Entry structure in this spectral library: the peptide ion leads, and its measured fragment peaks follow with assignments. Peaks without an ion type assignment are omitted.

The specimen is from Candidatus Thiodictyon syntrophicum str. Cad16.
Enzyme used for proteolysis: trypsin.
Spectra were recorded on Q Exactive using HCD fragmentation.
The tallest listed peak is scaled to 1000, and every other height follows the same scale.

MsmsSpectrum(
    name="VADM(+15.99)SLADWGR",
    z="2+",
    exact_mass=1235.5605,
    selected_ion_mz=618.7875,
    mass_to_charge=[418.219, 804.399, 604.283, 717.368, 533.249, 286.139, 1002.464, 175.119, 263.069, 1066.461, 171.112, 143.117, 232.140, 951.430, 887.437, 786.390, 1137.500, 350.101, 516.215, 159.091, 235.074, 334.107, 187.072],
    y=[1000, 878, 862, 545, 400, 307, 304, 260, 258, 251, 231, 217, 200, 179, 130, 108, 97, 92, 71, 65, 65, 55, 45],
    ann=["y3", "y7", "y5", "y6", "y4", "b3", "y9-CH4SO", "y1", "int DM(+15.99)", "y9", "b2", "a2", "y2", "y8", "y8-CH4SO", "y7-H2O", "y10", "int DM(+15.99)S", "y4-NH3", "Imm-W", "int M(+15.99)S", "int ADM(+15.99)", "int AD"]
)
Chance of being right: 0.99

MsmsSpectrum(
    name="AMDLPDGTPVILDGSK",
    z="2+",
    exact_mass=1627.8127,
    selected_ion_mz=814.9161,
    mass_to_charge=[318.111, 1198.633, 828.482, 175.090, 203.085, 599.818, 986.554, 247.074, 431.195, 632.363, 1101.578, 403.201, 519.278, 371.157, 406.194, 1180.624, 270.108, 197.128, 147.113, 291.165, 169.133],
    y=[1000, 729, 362, 228, 227, 168, 165, 128, 88, 76, 49, 46, 44, 41, 37, 36, 30, 26, 20, 20, 18],
    ann=["b3", "y12", "y8", "a2", "b2", "y12^2", "y10", "int MD", "b4", "y6", "y11", "a4", "y5", "int PDGT", "y4", "y12-H2O", "int PDG", "int PV", "y1", "y3", "int PV-CO"]
)
Chance of being right: 0.99

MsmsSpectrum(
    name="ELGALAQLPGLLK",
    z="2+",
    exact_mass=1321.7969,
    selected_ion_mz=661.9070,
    mass_to_charge=[527.354, 839.533, 215.139, 952.617, 353.181, 1080.678, 640.438, 225.123, 282.144, 381.250, 242.149, 751.464, 268.166, 313.187, 243.134, 300.154, 155.082],
    y=[1000, 811, 626, 509, 466, 435, 236, 236, 180, 175, 174, 148, 119, 115, 107, 91, 72],
    ann=["y5", "y8", "a2", "y9", "b4-H2O", "y11", "y6", "b2-H2O", "b3-H2O", "int LPGL", "int QL", "y7-NH3", "int LPG", "int LAQ", "b2", "b3", "int PG"]
)
Chance of being right: 0.99